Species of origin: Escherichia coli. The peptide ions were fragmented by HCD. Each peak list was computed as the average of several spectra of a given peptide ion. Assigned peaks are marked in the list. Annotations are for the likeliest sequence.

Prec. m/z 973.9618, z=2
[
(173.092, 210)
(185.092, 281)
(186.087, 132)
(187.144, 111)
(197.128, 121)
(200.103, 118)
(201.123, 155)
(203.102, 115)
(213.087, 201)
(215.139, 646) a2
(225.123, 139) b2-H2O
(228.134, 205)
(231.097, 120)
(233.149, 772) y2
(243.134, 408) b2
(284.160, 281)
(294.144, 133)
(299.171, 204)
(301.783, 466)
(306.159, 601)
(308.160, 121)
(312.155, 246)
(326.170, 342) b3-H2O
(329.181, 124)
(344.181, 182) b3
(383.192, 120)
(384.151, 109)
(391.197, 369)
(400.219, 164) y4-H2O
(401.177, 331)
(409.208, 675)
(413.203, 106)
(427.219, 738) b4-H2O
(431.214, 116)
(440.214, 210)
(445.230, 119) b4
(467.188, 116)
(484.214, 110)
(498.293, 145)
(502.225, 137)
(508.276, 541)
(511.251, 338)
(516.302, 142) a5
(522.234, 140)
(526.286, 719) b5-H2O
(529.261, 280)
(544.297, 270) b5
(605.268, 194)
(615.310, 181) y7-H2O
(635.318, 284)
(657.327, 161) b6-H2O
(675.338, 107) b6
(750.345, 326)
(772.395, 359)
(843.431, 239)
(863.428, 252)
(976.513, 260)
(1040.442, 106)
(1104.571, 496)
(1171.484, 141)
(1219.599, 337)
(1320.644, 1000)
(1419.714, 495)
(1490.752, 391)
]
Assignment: ELTTVMSNSFGFGGTNATL
Est. probability: 90%
Modifications: none | Elemental formula: C84H131N21O30S | Intensity explained: 29% | Bond coverage: 6 of 18 | From protein: 3-oxoacyl-[acyl-carrier-protein] synthase 1 (fabB, P0A953) | Protein positions: 381-399 | Residues the ladder does not order: E1-L2, S7-A17, T18-L19